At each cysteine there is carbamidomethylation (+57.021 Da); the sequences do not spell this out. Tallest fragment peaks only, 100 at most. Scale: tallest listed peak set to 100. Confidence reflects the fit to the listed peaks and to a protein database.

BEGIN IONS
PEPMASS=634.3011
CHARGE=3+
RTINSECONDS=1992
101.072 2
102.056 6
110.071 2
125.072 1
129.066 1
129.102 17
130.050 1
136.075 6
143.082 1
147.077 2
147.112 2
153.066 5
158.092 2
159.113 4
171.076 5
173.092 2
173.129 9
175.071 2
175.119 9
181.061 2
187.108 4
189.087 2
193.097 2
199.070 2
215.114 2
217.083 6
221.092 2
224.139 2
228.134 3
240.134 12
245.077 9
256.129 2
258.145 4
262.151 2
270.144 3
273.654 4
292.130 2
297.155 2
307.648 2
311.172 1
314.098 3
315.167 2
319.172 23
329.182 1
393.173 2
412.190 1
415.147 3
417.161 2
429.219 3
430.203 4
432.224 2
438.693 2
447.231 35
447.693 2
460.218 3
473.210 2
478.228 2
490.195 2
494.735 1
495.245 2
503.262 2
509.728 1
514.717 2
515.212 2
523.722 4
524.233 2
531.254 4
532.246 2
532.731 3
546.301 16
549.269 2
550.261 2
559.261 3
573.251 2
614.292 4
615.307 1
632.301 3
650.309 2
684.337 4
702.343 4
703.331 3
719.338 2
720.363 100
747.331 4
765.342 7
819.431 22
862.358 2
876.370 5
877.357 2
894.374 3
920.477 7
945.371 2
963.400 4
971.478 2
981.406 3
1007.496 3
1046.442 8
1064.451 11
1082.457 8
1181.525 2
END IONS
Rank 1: EKGYATDESTVSSVQGSR (confidence 99%)
PTMs: none
Chemical formula: C77H125N23O33
Precursor mass error: +0.2 ppm
Intensity explained: 78%
Cleavages seen: 15 of 17
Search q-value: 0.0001
Protein: RNA-binding protein FXR1 (Fxr1, Q61584)
Protein's organism: Mus musculus
Measured neutral mass: 1899.881 Da
Order taken from the database: E1-K2
Peak annotations:
720.363,y7
447.231,y4
319.172,y3
819.431,y8
546.301,y5
240.134,b2-H2O
1064.451,b10-H2O
245.077,int. DE
175.119,y1
1082.457,b10
920.477,y9
765.342,b7
136.075,immonium Y
102.056,a1
217.083,int. TD
171.076,int. ST-H2O
876.370,b8-H2O
187.108,int. VS
963.400,b9-H2O
430.203,y4-NH3
747.331,b7-H2O
531.254,b5-H2O
159.113,int. VS-CO
273.654,y5²⁺
258.145,b2
702.343,y7-H2O
894.374,b8
532.731,b10-H2O²⁺
703.331,y7-NH3
460.218,b4-H2O
632.301,b6-H2O
228.134,int. VQ
1007.496,y10
981.406,b9
429.219,y4-H2O
158.092,y1-NH3
447.693,b8²⁺
175.071,int. SS
262.151,y2
101.072,immonium Q
221.092,int. GY
199.070,int. TD-H2O
215.114,y4-H2O²⁺
549.269,b5
650.309,b6
193.097,int. GY-CO
189.087,int. ST
147.077,int. SS-CO
1181.525,b11
438.693,b8-H2O²⁺
173.092,int. AT
417.161,int. ATDE
315.167,b3
495.245,y10-H2O²⁺
877.357,b8-NH3
478.228,b4
393.173,int. GYAT
532.246,b5-NH3
297.155,b3-H2O
292.130,int. GYA

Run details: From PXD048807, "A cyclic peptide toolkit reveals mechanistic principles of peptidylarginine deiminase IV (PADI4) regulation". Taxonomy: Mus musculus. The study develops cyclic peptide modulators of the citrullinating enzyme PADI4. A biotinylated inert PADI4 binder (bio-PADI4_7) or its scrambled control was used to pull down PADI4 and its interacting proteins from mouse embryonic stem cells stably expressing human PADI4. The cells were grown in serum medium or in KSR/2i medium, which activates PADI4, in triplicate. Conditions of this sample: strain: E14 mouse embryonic stem cells; material: cell lysate; genotype: stable expression of human PADI4; extract: cyclic peptide pull-down. The proteins were cleaved with trypsin. Fragmentation by HCD; spectra measured on Q Exactive.